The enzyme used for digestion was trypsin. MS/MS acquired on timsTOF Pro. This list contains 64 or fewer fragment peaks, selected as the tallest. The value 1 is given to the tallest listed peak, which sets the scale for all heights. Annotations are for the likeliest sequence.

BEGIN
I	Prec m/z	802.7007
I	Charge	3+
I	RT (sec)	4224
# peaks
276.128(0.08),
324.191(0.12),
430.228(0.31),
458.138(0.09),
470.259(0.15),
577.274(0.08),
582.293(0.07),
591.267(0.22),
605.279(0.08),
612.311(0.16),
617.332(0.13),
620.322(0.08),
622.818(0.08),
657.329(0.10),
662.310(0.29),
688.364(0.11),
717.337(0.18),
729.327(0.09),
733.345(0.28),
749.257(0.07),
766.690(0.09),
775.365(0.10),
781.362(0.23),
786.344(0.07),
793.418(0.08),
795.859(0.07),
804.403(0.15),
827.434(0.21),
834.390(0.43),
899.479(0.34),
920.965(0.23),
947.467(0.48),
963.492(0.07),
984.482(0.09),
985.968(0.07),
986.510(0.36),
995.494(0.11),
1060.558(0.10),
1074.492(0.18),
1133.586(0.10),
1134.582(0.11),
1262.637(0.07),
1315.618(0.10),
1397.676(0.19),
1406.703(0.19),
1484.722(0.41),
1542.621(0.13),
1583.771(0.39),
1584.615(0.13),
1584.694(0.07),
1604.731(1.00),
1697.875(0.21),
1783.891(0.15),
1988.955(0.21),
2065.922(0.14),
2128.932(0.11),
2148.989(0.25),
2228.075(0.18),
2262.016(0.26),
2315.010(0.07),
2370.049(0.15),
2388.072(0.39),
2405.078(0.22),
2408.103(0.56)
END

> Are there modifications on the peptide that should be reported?
Yes. To be listed: carbamidomethylation on C4, oxidation on M5 and carbamidomethylation on C20.

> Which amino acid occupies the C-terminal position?
Lysine (K)

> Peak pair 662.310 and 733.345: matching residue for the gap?
Measured gap 71.035 versus residue mass 71.037: a match to alanine (A).

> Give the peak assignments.
591.267 -> y4, 662.310 -> y5 +A, 733.345 -> y6 +A, 834.390 -> y7 +T, 947.467 -> y8 +L, 1060.558 -> y9 +I, 612.311 -> y10^2+ +Y, 1397.676 -> y12 +SS, 1484.722 -> y13 +S, 1583.771 -> y14 +V, 1783.891 -> y16 +SL, 920.965 -> y17^2+ +G, 1074.492 -> y19^2+ +C[Carbamidomethyl]M[Oxidation], 2262.016 -> y20 +N, 985.968 -> y18-NH3^2+, 781.362 -> parent-CH4SO^3+

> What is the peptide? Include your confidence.
GSNC[Carbamidomethyl]M[Oxidation]GSLVSSSYILTAAHC[Carbamidomethyl]FK
Match probability: 99%

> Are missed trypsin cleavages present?
Count: 0.

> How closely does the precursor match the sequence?
The error is -0.5 ppm, given a calculated m/z of 802.7011.

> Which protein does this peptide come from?
C3/C5 convertase (LOC113064084, A0A6P6M3H4, Carassius auratus), residues 499 to 520 (not unique: other genes encoding it, 13).